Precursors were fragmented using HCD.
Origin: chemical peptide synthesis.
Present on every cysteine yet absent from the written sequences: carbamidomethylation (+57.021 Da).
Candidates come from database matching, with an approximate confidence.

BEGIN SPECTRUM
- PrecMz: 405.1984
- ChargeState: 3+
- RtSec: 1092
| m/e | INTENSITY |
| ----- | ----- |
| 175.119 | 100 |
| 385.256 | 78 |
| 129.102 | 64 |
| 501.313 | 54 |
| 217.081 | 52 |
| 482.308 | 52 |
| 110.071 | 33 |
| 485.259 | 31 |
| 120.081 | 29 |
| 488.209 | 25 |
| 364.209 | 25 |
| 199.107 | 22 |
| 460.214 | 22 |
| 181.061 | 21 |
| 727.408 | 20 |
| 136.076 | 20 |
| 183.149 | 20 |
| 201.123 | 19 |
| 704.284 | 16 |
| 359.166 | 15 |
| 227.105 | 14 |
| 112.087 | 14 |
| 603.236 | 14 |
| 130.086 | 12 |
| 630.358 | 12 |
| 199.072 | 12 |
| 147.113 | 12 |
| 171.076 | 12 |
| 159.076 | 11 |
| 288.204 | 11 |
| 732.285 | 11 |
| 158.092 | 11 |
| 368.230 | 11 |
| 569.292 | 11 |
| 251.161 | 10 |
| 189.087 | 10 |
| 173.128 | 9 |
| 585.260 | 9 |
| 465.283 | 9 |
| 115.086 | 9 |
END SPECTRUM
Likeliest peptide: DESRDEPPIR (prob. 99%)
Elemental formula: C49H80N16O20; Calculated monoisotopic mass: 1212.5735 Da; Explained intensity: 54%; Neutral mass: 1212.573 Da
Peaks accounted for:
112.087 imm(R-NH3)
158.092 y1-NH3
175.119 y1
199.107 internal-EP-CO
217.081 a2
227.105 internal-EP
288.204 y2
359.166 internal-SRD
368.230 y3-NH3
385.256 y3
460.214 a4
465.283 y4-NH3
482.308 y4
485.259 y8++
488.209 b4
603.236 b5
704.284 a6
732.285 b6